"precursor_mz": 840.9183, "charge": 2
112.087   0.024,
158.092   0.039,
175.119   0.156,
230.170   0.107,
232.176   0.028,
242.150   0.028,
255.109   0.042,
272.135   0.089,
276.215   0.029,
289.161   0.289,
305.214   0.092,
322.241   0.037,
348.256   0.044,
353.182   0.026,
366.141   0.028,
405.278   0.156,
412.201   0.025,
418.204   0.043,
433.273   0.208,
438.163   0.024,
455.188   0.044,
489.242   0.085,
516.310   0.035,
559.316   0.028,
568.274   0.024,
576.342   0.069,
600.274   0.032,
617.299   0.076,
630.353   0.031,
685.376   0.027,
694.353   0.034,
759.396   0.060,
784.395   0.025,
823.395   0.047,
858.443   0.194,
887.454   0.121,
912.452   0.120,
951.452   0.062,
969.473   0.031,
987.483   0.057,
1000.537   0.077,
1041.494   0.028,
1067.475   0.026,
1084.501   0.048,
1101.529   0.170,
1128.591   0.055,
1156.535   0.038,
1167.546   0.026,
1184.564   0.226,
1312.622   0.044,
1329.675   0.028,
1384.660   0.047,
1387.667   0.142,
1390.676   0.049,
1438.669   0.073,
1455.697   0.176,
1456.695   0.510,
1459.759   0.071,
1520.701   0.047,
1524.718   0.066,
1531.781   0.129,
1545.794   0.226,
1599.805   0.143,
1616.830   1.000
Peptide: (+304.21)-QM(+15.99)NEQLQAENR
How sure: 99%
Alternative assignments: nothing close
Modifications: a TMTpro tag on the N-terminus and oxidation on M2 | Elemental formula: C61[13C]7H114N20[15N]2O25S | Mass error: -0.1 ppm | Share of listed intensity explained: 41% | Backbone bonds with an ion: 10 of 10 | Observed mass: 1679.822 Da | Order not shown by the fragments: none
Fragment assignments:
mz,ion
112.087,immonium R-NH3
158.092,y1-NH3
175.119,y1
272.135,y2-NH3
289.161,y2
305.214,cleaved tag
405.278,a1
418.204,y3
433.273,b1
489.242,y4
516.310,b2-CH4SO
600.274,y5-NH3
617.299,y5
630.353,b3-CH4SO
694.353,b3
759.396,b4-CH4SO
823.395,b4
858.443,y7
887.454,b5-CH4SO
951.452,b5
969.473,y8-H2O
987.483,y8
1000.537,b6-CH4SO
1084.501,y9-NH3
1101.529,y9
1128.591,b7-CH4SO
1184.564,y10-CH4SO

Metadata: The biological material was derived from Mus musculus. Experimental condition: strain: C57BL/6J; genotype: wild type; mixed in run: ages 6, 15, 24 and 30 months. Protein cleavage by trypsin. Instrument used: Orbitrap Fusion Lumos.